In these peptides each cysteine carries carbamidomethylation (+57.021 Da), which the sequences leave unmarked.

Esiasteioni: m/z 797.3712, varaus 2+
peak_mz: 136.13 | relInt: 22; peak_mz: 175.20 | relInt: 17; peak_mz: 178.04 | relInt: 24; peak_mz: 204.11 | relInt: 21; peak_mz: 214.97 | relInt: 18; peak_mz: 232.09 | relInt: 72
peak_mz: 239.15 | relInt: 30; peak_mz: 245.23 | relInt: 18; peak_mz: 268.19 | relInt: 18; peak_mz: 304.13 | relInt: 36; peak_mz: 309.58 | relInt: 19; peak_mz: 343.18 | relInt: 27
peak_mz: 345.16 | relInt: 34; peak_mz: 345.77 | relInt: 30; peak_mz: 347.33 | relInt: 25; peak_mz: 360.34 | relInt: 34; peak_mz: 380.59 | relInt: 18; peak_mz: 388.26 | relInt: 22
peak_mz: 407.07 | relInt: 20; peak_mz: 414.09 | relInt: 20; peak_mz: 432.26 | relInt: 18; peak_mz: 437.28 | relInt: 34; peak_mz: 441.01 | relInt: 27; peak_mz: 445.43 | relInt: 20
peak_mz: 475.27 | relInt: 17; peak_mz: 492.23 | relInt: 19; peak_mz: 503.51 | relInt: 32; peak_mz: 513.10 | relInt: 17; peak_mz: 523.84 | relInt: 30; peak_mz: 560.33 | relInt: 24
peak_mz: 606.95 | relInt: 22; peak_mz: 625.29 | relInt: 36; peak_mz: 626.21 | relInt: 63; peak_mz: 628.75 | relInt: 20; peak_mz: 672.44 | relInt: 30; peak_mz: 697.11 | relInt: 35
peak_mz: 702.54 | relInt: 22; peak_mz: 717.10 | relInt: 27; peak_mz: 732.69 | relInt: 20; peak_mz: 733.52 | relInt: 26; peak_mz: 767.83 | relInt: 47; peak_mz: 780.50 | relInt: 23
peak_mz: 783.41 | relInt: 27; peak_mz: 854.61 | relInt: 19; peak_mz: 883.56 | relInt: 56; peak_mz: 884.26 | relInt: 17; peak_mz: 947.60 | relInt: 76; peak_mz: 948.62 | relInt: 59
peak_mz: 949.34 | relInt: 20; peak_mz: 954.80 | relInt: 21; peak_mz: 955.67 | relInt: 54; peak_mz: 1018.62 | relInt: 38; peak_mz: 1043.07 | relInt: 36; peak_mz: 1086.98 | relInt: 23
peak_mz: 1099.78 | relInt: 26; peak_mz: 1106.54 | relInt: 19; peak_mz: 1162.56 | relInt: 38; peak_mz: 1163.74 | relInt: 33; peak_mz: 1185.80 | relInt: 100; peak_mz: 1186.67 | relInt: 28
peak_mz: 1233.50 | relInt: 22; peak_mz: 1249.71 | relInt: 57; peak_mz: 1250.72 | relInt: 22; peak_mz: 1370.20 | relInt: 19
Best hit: ACISGSAPLM[+15.9949]QDTAR
Estimated confidence: confident
Alternatives: none found
PTMs: oxidation on M10; Formula: C63H108N20O24S2; Calculated monoisotopic mass: 1592.7287 Da; Bond coverage: 7 of 14; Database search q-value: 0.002; Protein match: Long-chain fatty acid--CoA ligase (DR_1692, Q9RTR4); Location: 341-355; Neutral mass: 1592.728 Da; Residues whose order the peaks leave open: A1-C2, G5-S6, P8-D12, T13-A14
Ions assigned:
peak_mz: 136.13 | relInt: 22 | assignment: unknown; peak_mz: 175.20 | relInt: 17 | assignment: y1+; peak_mz: 178.04 | relInt: 24 | assignment: unknown; peak_mz: 204.11 | relInt: 21 | assignment: a2+; peak_mz: 214.97 | relInt: 18 | assignment: unknown; peak_mz: 232.09 | relInt: 72 | assignment: b2+
peak_mz: 239.15 | relInt: 30 | assignment: unknown; peak_mz: 245.23 | relInt: 18 | assignment: unknown; peak_mz: 268.19 | relInt: 18 | assignment: unknown; peak_mz: 304.13 | relInt: 36 | assignment: unknown; peak_mz: 309.58 | relInt: 19 | assignment: unknown; peak_mz: 343.18 | relInt: 27 | assignment: unknown
peak_mz: 345.16 | relInt: 34 | assignment: b3+; peak_mz: 345.77 | relInt: 30 | assignment: unknown; peak_mz: 347.33 | relInt: 25 | assignment: y3+; peak_mz: 360.34 | relInt: 34 | assignment: unknown; peak_mz: 380.59 | relInt: 18 | assignment: unknown; peak_mz: 388.26 | relInt: 22 | assignment: unknown
peak_mz: 407.07 | relInt: 20 | assignment: unknown; peak_mz: 414.09 | relInt: 20 | assignment: b4-H2O+; peak_mz: 432.26 | relInt: 18 | assignment: b4+; peak_mz: 437.28 | relInt: 34 | assignment: unknown; peak_mz: 441.01 | relInt: 27 | assignment: unknown; peak_mz: 445.43 | relInt: 20 | assignment: unknown
peak_mz: 475.27 | relInt: 17 | assignment: unknown; peak_mz: 492.23 | relInt: 19 | assignment: unknown; peak_mz: 503.51 | relInt: 32 | assignment: unknown; peak_mz: 513.10 | relInt: 17 | assignment: unknown; peak_mz: 523.84 | relInt: 30 | assignment: unknown; peak_mz: 560.33 | relInt: 24 | assignment: unknown
peak_mz: 606.95 | relInt: 22 | assignment: unknown; peak_mz: 625.29 | relInt: 36 | assignment: y12++; peak_mz: 626.21 | relInt: 63 | assignment: unknown; peak_mz: 628.75 | relInt: 20 | assignment: unknown; peak_mz: 672.44 | relInt: 30 | assignment: unknown; peak_mz: 697.11 | relInt: 35 | assignment: unknown
peak_mz: 702.54 | relInt: 22 | assignment: unknown; peak_mz: 717.10 | relInt: 27 | assignment: unknown; peak_mz: 732.69 | relInt: 20 | assignment: unknown; peak_mz: 733.52 | relInt: 26 | assignment: unknown; peak_mz: 767.83 | relInt: 47 | assignment: unknown; peak_mz: 780.50 | relInt: 23 | assignment: unknown
peak_mz: 783.41 | relInt: 27 | assignment: unknown; peak_mz: 854.61 | relInt: 19 | assignment: unknown; peak_mz: 883.56 | relInt: 56 | assignment: unknown; peak_mz: 884.26 | relInt: 17 | assignment: unknown; peak_mz: 947.60 | relInt: 76 | assignment: y8+; peak_mz: 948.62 | relInt: 59 | assignment: y8+ M+1
peak_mz: 949.34 | relInt: 20 | assignment: unknown; peak_mz: 954.80 | relInt: 21 | assignment: unknown; peak_mz: 955.67 | relInt: 54 | assignment: unknown; peak_mz: 1018.62 | relInt: 38 | assignment: y9+; peak_mz: 1043.07 | relInt: 36 | assignment: unknown; peak_mz: 1086.98 | relInt: 23 | assignment: unknown
peak_mz: 1099.78 | relInt: 26 | assignment: unknown; peak_mz: 1106.54 | relInt: 19 | assignment: unknown; peak_mz: 1162.56 | relInt: 38 | assignment: y11+; peak_mz: 1163.74 | relInt: 33 | assignment: y11+ M+1; peak_mz: 1185.80 | relInt: 100 | assignment: unknown; peak_mz: 1186.67 | relInt: 28 | assignment: unknown
peak_mz: 1233.50 | relInt: 22 | assignment: unknown; peak_mz: 1249.71 | relInt: 57 | assignment: y12+; peak_mz: 1250.72 | relInt: 22 | assignment: y12+ M+1; peak_mz: 1370.20 | relInt: 19 | assignment: unknown

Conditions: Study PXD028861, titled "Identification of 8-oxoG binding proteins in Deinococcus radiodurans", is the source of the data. The sample was sourced from Deinococcus radiodurans R1 = ATCC 13939 = DSM 20539. Experimental condition: strain: R1 (ATCC 13939); material: whole-cell lysate; genotype: wild type; treatment: 8-oxoG-modified RNA bait; medium: TGY; time: harvested at OD600 0.8; extract: RNA affinity pull-down eluate. The proteins underwent trypsin digestion. The fragmentation method was HCD. Fragment m/z values are accurate only to about 0.5.